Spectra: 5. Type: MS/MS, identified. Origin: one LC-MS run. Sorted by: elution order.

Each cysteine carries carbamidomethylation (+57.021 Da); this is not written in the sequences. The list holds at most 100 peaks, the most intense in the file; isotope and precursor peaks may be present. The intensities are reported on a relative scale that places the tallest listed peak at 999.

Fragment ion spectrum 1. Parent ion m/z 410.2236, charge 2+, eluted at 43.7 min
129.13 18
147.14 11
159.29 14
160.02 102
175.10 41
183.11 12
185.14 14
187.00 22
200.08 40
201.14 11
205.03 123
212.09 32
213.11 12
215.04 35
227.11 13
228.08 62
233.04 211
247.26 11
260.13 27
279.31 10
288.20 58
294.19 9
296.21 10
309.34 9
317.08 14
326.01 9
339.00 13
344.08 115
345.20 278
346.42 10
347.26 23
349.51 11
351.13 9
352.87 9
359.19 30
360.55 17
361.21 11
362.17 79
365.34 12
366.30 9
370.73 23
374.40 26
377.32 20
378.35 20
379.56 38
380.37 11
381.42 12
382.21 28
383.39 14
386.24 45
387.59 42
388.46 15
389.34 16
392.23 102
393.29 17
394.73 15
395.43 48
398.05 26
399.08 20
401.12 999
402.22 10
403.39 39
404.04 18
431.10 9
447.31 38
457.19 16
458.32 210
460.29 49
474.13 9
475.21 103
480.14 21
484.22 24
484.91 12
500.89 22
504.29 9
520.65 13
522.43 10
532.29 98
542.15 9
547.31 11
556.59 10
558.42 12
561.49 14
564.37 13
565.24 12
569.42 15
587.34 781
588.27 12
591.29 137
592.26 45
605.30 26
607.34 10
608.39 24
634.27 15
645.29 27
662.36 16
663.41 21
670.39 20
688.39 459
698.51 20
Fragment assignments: 175.10: y1 +R | 288.20: y2 +I | 345.20: y3 +G | 458.32: y4 +L | 587.34: y5 +E | 688.39: y6 +T | 233.04: b2 +MT | 362.17: b3 +E | 475.21: b4 +L | 532.29: b5 +G | 645.29: b6 +I | 215.04: b2-H2O | 344.08: b3-H2O | 205.03: a2 | 401.12: p-H2O++ | 588.27: y5 isotope
Putative IDs: {"MTELGIR": "high, 99%"}

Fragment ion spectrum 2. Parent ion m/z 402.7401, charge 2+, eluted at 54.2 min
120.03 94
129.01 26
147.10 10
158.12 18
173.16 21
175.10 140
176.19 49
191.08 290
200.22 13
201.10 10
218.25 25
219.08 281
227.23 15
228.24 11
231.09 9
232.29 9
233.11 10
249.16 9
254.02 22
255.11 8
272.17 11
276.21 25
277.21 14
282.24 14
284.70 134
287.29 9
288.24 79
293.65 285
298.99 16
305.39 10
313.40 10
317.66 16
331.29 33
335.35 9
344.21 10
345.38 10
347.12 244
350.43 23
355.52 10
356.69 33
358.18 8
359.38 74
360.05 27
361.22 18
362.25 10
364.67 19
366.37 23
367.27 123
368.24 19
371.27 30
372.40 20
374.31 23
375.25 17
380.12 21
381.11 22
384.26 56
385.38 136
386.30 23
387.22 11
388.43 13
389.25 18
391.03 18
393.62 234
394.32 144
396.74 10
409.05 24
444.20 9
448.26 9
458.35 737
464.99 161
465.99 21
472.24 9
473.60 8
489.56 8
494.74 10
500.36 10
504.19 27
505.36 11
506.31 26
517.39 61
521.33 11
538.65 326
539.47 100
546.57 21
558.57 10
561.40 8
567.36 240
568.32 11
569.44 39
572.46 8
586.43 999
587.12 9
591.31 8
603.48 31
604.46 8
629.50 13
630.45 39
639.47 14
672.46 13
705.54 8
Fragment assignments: 175.10: y1 +R | 288.24: y2 +I | 458.35: y4 +GL | 586.43: y5 +Q | 293.65: y5++ | 367.27: y6++ +F | 219.08: b2 +AF | 347.12: b3 +Q | 517.39: b5 +GL | 630.45: b6 +I | 384.26: y3-NH3 | 569.44: y5-NH3 | 191.08: a2 | 393.62: p-H2O++ | 120.03: imm(F)
Putative IDs: {"AFQGLIR": "high, 98%"}

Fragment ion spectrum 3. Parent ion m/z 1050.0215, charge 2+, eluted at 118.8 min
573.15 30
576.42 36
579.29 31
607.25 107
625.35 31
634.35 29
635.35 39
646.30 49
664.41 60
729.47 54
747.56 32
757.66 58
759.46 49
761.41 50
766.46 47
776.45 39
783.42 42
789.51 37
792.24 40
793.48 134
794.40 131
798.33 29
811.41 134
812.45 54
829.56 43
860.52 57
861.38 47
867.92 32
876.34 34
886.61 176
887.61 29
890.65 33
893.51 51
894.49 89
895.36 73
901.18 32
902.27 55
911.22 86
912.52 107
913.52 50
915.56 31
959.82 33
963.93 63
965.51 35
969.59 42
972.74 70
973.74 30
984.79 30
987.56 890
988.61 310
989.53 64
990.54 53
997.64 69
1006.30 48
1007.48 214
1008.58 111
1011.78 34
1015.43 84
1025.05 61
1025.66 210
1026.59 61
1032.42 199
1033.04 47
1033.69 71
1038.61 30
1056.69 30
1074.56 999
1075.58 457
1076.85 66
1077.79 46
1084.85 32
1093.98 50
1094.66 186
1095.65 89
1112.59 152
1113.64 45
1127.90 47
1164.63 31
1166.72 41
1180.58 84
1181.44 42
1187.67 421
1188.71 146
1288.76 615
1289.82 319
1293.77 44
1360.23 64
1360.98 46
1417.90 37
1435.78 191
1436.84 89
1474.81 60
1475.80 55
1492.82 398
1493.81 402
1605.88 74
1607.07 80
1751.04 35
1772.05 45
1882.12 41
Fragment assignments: 761.41: y7 | 890.65: y8 +E | 987.56: y9 +P | 1074.56: y10 +S | 1187.67: y11 +L | 1288.76: y12 +T | 1435.78: y13 +F | 1492.82: y14 +G | 1605.88: y15 +L | 911.22: y17++ +SQ | 607.25: b5 | 664.41: b6 +G | 811.41: b7 +F | 912.52: b8 +T | 1025.66: b9 +L | 1112.59: b10 +S | 969.59: y9-H2O | 1474.81: y14-H2O | 646.30: b6-H2O | 793.48: b7-H2O | 894.49: b8-H2O | 1007.48: b9-H2O | 1094.66: b10-H2O | 579.29: a5 | 783.42: a7 | 812.45: b7 isotope | 913.52: b8 isotope | 988.61: y9 isotope | 1026.59: b9 isotope | 1075.58: y10 isotope | 1095.65: b10-H2O isotope | 1113.64: b10 isotope | 1188.71: y11 isotope | 1289.82: y12 isotope | 1436.84: y13 isotope | 1493.81: y14 isotope | 1607.07: y15 isotope
Putative IDs: {"FMSQLGFTLSPETEEAIAK": "high, 99%"}

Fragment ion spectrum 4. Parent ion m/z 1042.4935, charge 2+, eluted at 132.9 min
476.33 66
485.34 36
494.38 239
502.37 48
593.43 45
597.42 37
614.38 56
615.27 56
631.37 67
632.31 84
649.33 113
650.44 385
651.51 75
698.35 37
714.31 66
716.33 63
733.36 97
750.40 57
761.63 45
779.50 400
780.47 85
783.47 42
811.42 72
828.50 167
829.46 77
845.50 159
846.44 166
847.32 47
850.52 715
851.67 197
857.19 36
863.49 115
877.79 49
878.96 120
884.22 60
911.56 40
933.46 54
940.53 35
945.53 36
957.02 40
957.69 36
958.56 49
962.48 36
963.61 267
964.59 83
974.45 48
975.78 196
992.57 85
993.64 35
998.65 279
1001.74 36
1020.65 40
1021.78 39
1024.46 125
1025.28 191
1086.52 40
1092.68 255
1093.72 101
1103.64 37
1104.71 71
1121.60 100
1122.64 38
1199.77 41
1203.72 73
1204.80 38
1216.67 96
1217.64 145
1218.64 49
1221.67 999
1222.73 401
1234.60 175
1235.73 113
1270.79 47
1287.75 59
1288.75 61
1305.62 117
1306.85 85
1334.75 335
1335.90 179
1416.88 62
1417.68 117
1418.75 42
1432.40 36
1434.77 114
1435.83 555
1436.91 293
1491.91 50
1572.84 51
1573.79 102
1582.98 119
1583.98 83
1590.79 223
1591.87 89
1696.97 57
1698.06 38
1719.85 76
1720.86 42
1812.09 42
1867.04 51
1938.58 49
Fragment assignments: 494.38: y4 | 593.43: y5 +V | 650.44: y6 +G | 779.50: y7 +E | 850.52: y8 +A | 963.61: y9 +I | 1092.68: y10 +E | 1221.67: y11 +E | 1334.75: y12 +I | 1435.83: y13 +T | 1582.98: y14 +F | 1696.97: y15 +N | 1812.09: y16 +D | 502.37: b5 | 649.33: b6 +F | 750.40: b7 +T | 863.49: b8 +I | 992.57: b9 +E | 1121.60: b10 +E | 1234.60: b11 +I | 1305.62: b12 +A | 1434.77: b13 +E | 1590.79: b15 +GV | 1719.85: b16 +E | 1867.04: b17 +F | 476.33: y4-H2O | 945.53: y9-H2O | 1203.72: y11-H2O | 485.34: b5-NH3 | 631.37: b6-H2O | 632.31: b6-NH3 | 733.36: b7-NH3 | 845.50: b8-H2O | 846.44: b8-NH3 | 974.45: b9-H2O | 1103.64: b10-H2O | 1216.67: b11-H2O | 1217.64: b11-NH3 | 1287.75: b12-H2O | 1288.75: b12-NH3 | 1417.68: b13-NH3 | 1572.84: b15-H2O | 1573.79: b15-NH3 | 651.51: y6 isotope | 780.47: y7 isotope | 847.32: b8-NH3 isotope | 851.67: y8 isotope | 964.59: y9 isotope | 993.64: b9 isotope | 1093.72: y10 isotope | 1122.64: b10 isotope | 1204.80: y11-H2O isotope | 1218.64: b11-NH3 isotope | 1222.73: y11 isotope | 1235.73: b11 isotope | 1335.90: y12 isotope | 1436.91: y13 isotope | 1583.98: y14 isotope | 1591.87: b15 isotope | 1698.06: y15 isotope | 1720.86: b16 isotope
Putative IDs: {"SNADNFTIEEIAEGVEFAK": "high, 99%"}

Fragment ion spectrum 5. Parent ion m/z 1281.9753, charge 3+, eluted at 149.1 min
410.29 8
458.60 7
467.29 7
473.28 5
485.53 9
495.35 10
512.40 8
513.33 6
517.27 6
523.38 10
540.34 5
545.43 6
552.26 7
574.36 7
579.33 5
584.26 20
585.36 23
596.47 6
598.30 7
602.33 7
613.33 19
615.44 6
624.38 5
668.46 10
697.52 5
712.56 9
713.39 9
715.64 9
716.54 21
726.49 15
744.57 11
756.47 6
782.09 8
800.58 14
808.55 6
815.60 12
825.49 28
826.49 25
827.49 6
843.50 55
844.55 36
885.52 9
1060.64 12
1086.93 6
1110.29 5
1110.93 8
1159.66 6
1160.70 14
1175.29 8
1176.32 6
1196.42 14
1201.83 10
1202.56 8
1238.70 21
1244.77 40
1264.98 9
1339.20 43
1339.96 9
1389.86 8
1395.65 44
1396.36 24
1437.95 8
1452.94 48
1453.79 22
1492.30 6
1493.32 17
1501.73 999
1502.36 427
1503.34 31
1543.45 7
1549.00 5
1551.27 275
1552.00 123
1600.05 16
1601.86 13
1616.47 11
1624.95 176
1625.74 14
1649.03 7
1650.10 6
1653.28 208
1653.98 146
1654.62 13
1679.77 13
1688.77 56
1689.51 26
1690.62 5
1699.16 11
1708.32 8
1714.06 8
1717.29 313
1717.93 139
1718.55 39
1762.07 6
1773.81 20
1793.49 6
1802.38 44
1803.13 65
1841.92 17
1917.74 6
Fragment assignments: 1653.28: y28++ | 1688.77: y29++ +A | 1717.29: y30++ +G | 1802.38: y32++ +GI | 843.50: b9 | 1653.98: b30++ | 1717.93: b31++ +E | 825.49: b9-H2O | 716.54: a8 | 844.55: b9 isotope
Putative IDs: {"IQGIGAGFVPDILNTEVYDEIFPVKNEEAFEYAR": "fairly high, 90%"}

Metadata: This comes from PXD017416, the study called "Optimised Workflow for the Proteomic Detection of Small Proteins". Organism: Bacillus subtilis subsp. subtilis str. 168. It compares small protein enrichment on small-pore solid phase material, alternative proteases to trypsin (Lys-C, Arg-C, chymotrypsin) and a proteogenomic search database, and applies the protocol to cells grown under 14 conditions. Experimental condition: strain: 168 trp+; material: cells; extract: trypsin digest; method: LTQ Orbitrap Elite, CID. The protease used was trypsin. Fragmentation: CID. Fragments were measured at unit resolution, so match them within 0.5 m/z.